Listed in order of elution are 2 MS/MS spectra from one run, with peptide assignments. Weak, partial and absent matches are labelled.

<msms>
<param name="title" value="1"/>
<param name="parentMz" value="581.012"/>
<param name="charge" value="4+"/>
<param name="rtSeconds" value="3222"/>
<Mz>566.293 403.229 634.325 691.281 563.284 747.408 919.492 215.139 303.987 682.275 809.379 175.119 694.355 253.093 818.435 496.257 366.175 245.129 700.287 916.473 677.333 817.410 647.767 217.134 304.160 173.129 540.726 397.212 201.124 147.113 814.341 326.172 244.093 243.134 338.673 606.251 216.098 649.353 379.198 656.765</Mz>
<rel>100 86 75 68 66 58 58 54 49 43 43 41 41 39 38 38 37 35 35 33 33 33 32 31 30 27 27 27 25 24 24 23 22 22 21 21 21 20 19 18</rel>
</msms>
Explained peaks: y1+ +R 175.119; y2+ +E 304.160; y3+ +V 403.229; y4+ +Y 566.293; y5+ +Q 694.355; y6+ +D 809.379; b9++ 540.726; b10++ +M 606.251; b11++ +T 656.765; b12++ +S 700.287; b14++ +LD 814.341; y5-NH3+ 677.333; y5-H2O++ 338.673; b11-H2O++ 647.767; b12-H2O++ 691.281; int(SL-CO) 173.129; int(SL) 201.124; int(QS) 216.098; int(DQ) 244.093
Top hit: FQSSHH[+57.0215]PSDMTSLDQYVER
P(correct): 0.30
Could also be: FQSSH[+57.0215]HPSDMTSLDQYVER - 0.30; something unlisted - 0.40
Neutral mass: 2320.019 Da

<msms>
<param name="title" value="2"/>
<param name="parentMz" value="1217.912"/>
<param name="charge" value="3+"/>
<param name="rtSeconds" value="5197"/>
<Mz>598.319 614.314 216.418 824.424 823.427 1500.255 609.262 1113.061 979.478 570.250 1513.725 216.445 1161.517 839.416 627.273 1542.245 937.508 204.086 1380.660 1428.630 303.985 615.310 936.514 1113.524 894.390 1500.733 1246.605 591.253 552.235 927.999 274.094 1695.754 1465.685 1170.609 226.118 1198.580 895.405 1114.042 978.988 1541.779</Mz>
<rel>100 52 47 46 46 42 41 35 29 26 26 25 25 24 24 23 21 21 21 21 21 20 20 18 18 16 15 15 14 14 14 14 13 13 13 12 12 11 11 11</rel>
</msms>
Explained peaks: y5+ 598.319; y7+ +PQ 823.427; y8+ +L 936.514; y10+ +SF 1170.609; y18++ 978.988; b7+ 570.250; b8+ +G 627.273; b11+ +PP[+15.9949]G 894.390; b14+ +P[+15.9949]PG 1161.517; b17+ +P[+15.9949]PG 1428.630; b20+ +PP[+15.9949]G 1695.754; b7-H2O+ 552.235; b8-H2O+ 609.262; int(AGP) 226.118; y7+ M+1 824.424
Top hit: TGDAGPAGPP[+15.9949]GP[+15.9949]PGP[+15.9949]PGPP[+15.9949]GPPSGGYDLSFLPQPPQEK
P(correct): 0.10
Could also be: TGDAGPAGPP[+15.9949]GPP[+15.9949]GP[+15.9949]PGP[+15.9949]PGPPSGGYDLSFLPQPPQEK - 0.10; TGDAGPAGPP[+15.9949]GP[+15.9949]PGPP[+15.9949]GP[+15.9949]PGPPSGGYDLSFLPQPPQEK - 0.10; something unlisted - 0.70
Neutral mass: 3650.714 Da

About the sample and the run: The origin of the sample is Bos taurus. Holstein bull calves were fed a high or moderate plane of nutrition for the first 12 weeks of life. Testes parenchyma proteomes were compared to see how early life nutrition affects testicular development. Recorded for this sample: material: testes parenchyma. The peptides result from digestion with trypsin. Setup: Q Exactive, HCD.